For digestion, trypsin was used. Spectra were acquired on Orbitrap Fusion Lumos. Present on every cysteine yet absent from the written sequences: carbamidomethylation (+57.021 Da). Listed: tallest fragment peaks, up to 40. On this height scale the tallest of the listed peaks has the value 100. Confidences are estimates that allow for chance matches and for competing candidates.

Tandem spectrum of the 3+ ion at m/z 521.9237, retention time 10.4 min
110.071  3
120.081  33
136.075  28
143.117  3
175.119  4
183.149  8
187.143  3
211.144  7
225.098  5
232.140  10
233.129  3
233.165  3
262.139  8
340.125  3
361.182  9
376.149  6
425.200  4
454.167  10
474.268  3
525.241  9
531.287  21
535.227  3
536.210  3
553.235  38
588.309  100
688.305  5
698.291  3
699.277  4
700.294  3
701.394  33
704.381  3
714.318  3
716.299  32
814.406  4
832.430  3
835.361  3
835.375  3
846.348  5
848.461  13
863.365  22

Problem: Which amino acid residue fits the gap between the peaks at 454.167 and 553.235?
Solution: Here the gap is 99.068, a match for valine (V) with its residue mass of 99.068.

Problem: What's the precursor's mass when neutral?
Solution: Take the m/z, subtract 1.00728, multiply what remains by 3, and you get 1562.749 Da.

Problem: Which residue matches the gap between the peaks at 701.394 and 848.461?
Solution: The gap is 147.067, which matches phenylalanine (F), residue mass 147.068.

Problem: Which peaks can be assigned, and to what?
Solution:
  110.071 imm(H)
  120.081 imm(F)
  136.075 imm(Y)
  175.119 y1
  225.098 b2
  232.140 y2
  340.125 b3
  361.182 y3
  454.167 b4
  474.268 y4
  525.241 a5
  531.287 y5
  535.227 b5-H2O
  536.210 b5-NH3
  553.235 b5
  588.309 y6
  688.305 a6
  698.291 b6-H2O
  699.277 b6-NH3
  701.394 y7
  716.299 b6
  835.375 a7
  846.348 b7-NH3
  848.461 y8
  863.365 b7

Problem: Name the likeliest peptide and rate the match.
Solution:
  SHDNVYFLGGLEGR	secure

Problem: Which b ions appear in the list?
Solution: b2, b3, b4, b5, b6 and b7.

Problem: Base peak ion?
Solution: mz=588.309; ion=y6; description=the last 6 residues (GGLEGR), charge 1+